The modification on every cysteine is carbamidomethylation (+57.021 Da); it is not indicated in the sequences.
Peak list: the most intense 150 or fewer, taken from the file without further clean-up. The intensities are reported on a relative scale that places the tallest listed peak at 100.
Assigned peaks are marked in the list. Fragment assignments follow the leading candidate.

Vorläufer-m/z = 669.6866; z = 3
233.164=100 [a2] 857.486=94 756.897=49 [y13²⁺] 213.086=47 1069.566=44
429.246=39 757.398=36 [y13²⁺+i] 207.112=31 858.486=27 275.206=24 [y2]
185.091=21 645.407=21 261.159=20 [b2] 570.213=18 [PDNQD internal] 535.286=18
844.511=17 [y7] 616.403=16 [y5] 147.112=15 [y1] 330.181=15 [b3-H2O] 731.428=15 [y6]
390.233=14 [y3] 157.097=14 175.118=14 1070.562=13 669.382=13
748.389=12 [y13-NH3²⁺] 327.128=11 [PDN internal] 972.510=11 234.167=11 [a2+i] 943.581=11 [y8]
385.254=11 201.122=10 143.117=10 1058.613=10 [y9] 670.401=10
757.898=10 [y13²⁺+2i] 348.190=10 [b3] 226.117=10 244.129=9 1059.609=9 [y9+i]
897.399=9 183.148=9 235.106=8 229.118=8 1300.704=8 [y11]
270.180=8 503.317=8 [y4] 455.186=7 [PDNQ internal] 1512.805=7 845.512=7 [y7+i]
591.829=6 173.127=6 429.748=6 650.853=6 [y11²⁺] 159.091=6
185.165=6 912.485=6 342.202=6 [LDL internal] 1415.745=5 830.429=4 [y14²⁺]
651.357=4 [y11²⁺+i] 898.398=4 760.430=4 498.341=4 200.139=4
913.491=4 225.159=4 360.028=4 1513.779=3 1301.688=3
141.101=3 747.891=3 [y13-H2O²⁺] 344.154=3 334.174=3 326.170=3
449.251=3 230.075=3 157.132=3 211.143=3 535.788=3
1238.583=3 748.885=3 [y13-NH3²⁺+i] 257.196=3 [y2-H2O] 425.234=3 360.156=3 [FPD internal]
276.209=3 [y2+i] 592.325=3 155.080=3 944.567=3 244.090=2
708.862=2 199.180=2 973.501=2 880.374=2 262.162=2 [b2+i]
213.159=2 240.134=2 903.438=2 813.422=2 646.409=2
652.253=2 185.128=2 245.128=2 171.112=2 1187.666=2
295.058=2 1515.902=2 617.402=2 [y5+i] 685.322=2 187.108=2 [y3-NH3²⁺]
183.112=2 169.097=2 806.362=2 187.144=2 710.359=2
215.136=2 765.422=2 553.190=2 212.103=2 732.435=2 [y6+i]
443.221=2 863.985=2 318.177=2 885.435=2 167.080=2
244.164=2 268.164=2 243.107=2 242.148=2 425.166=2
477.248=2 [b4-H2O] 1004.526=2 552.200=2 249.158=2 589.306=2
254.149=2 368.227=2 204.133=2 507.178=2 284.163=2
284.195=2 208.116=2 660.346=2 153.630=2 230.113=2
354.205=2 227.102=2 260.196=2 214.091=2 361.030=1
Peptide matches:
- FISFPDNQDVLDLIDKK, very high, 99%
Monoisotopic mass: 2006.0361 Da
Matched intensity: 40%
Backbone bonds with an ion: 13 of 16

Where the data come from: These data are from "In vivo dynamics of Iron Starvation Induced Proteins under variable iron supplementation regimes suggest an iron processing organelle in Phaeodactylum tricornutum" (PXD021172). This one is from Phaeodactylum tricornutum. The sample: material: cells. The peptides result from digestion with trypsin. Acquisition instrument: Q Exactive Plus.